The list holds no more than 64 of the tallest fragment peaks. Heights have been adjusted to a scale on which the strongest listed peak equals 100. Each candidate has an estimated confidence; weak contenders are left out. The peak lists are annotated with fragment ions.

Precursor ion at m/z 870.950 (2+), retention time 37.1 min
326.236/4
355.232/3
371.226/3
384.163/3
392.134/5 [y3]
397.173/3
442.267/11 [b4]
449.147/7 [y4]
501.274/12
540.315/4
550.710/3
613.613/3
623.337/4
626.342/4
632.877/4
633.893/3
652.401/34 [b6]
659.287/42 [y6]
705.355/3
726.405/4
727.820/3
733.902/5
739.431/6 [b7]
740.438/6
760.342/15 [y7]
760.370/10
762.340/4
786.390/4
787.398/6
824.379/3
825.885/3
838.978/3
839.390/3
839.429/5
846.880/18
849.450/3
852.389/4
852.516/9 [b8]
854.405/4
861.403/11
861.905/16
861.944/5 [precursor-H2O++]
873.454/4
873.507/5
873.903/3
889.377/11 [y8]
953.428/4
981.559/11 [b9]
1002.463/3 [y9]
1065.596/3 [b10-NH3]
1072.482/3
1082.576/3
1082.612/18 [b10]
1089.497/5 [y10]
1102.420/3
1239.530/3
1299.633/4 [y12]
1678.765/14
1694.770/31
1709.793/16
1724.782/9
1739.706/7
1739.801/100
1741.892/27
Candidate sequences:
1. IAKEPISLETPIGDEE [99%]
Modified residues: none | Elemental formula: C76H125N17O29 | Calculated mass: 1739.8829 Da | Bond coverage: 8 of 15 | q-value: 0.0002 | Protein's organism: Caulobacter vibrioides | Peptide ends: one end was not made by the enzyme

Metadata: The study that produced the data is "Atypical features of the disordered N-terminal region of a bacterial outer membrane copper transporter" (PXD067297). Sample organism: Caulobacter vibrioides NA1000. The protein sample was treated with trypsin for digestion. Measured on timsTOF Pro.